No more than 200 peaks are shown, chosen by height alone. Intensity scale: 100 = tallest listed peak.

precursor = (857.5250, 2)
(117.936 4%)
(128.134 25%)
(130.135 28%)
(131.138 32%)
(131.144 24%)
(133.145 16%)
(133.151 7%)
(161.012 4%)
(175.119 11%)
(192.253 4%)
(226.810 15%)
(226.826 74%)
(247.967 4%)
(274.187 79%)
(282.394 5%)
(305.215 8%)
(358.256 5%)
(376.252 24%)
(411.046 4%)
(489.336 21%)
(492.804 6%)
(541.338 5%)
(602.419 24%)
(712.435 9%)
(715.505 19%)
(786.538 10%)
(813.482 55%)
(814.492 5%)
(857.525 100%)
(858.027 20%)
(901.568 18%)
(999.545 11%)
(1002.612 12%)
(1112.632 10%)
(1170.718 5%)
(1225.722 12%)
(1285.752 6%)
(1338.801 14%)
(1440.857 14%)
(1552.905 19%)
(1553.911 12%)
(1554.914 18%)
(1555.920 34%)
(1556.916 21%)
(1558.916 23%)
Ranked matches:
1. (tmtpro)-ALLIADTPIIDVR (99%)
Modifications: a TMTpro tag on the N-terminus | Monoisotopic mass: 1713.0361 Da | Precursor error: -0.4 ppm | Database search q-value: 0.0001 | Order taken from the database: P8-D11
What each peak is: [(128.13, "reporter ion"), (130.14, "reporter ion"), (131.14, "reporter ion"), (131.14, "reporter ion"), (133.15, "reporter ion"), (133.15, "reporter ion"), (175.12, "y1"), (274.19, "y2"), (305.22, "intact tag"), (376.25, "b1"), (489.34, "b2"), (602.42, "b3"), (712.44, "y6"), (715.51, "b4"), (786.54, "b5"), (813.48, "y7"), (814.49, "y7 13C"), (857.53, "p++"), (858.03, "p++ 13C"), (901.57, "b6"), (999.55, "y9"), (1002.61, "b7"), (1112.63, "y10"), (1225.72, "y11"), (1338.80, "y12"), (1440.86, "b11")]

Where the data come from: The proteins had been digested by trypsin. Instrument of acquisition: Orbitrap Fusion Lumos.